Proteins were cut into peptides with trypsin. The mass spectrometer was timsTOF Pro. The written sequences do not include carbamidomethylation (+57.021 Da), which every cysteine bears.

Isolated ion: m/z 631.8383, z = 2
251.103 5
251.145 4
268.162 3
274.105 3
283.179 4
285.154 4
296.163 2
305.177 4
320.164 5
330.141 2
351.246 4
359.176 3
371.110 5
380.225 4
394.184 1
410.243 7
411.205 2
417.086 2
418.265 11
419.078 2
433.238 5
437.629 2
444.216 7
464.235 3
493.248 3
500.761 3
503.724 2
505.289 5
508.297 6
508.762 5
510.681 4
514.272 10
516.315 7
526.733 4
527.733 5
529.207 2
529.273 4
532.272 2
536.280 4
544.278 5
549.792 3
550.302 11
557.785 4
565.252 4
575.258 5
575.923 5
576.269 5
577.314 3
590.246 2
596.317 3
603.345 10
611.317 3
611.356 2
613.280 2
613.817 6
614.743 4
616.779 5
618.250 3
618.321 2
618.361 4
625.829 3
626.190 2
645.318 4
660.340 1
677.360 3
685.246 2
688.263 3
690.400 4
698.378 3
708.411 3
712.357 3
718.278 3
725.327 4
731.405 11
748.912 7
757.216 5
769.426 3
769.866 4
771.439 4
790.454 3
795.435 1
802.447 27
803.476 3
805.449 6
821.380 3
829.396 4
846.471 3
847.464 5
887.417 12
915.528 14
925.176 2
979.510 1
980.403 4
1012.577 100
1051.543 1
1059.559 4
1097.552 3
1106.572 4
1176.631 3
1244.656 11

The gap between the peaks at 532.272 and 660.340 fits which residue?
Here the gap is 128.068, a match for glutamine (Q) with its residue mass of 128.059.

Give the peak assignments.
y3 +TGK 305.18; y4 +L 418.27; y6 +GQ 603.35; y7 +Q 731.41; y8 +A 802.45; y9 +L 915.53; y10 +P 1012.58; y11 2+ +S 550.30; b2 +YS 251.10; b5 +PLA 532.27; b6 +Q 660.34; b10 1059.56; b3-H2O 330.14; b5-H2O 514.27; a3 320.16; int(PLAQ) 410.24

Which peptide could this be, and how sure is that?
YSPLAQGQLTGK
Assignment confidence: secure

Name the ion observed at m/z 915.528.
m/z 915.528 corresponds to y9, i.e. the last 9 residues (LAQGQLTGK), charge 1+.

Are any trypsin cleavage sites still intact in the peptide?
None were missed.